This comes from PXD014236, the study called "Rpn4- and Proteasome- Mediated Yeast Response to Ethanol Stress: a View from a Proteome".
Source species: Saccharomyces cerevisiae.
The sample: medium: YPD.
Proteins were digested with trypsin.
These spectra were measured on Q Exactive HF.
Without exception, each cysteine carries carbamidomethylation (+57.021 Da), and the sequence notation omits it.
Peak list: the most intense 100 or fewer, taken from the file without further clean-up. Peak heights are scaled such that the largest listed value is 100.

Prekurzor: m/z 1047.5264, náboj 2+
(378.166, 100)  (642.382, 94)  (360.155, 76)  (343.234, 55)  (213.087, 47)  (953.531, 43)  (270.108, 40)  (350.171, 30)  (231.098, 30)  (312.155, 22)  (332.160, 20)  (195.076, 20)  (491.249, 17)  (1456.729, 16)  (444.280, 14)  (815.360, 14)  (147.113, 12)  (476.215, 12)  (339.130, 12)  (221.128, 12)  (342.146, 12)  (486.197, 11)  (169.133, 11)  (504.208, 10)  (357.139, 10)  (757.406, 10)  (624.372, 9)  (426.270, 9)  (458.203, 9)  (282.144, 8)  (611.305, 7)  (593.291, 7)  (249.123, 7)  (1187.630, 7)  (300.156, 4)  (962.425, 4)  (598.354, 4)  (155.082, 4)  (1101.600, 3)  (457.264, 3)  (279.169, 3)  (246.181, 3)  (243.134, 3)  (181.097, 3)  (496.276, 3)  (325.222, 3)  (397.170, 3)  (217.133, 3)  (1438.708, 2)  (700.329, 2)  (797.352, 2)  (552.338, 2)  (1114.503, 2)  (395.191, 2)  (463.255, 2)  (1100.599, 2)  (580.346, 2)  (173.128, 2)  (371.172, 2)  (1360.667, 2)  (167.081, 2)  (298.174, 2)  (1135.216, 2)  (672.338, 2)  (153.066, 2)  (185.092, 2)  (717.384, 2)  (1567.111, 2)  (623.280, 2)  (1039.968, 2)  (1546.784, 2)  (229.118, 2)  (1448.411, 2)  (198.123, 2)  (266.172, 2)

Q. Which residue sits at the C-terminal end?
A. Residue: lysine (K).

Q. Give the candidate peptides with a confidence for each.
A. (ac)-STFIFPGDSFPVDPTTPVK (very high, 99%)

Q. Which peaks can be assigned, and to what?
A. {"378.166": "b3+", "642.382": "y6+", "360.155": "b3-H2O+", "343.234": "y3+", "213.087": "b2-H2O+", "953.531": "y9+", "270.108": "int PGD", "350.171": "a3+", "231.098": "b2+", "312.155": "int PVD", "332.160": "int SFP", "491.249": "b4+", "1456.729": "y14+", "444.280": "y4+", "147.113": "y1+", "221.128": "int TF-CO", "504.208": "int PGDSF", "357.139": "int PGDS", "757.406": "y7+", "624.372": "y6-H2O+", "426.270": "y4-H2O+", "282.144": "int PTT-H2O", "611.305": "int PVDPTT", "249.123": "int TF", "1187.630": "y11+", "300.156": "int PTT", "155.082": "int PG", "246.181": "y2+", "496.276": "int PTTPV", "325.222": "y3-H2O+", "1438.708": "y14-H2O+", "463.255": "a4+", "1100.599": "y10+", "298.174": "int TPV"}

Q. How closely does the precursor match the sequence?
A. Theory gives m/z 1047.5251; the error is then +1.2 ppm.

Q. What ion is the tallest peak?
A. m/z 378.166 = b3+; the first 3 residues (STF), charge 1+.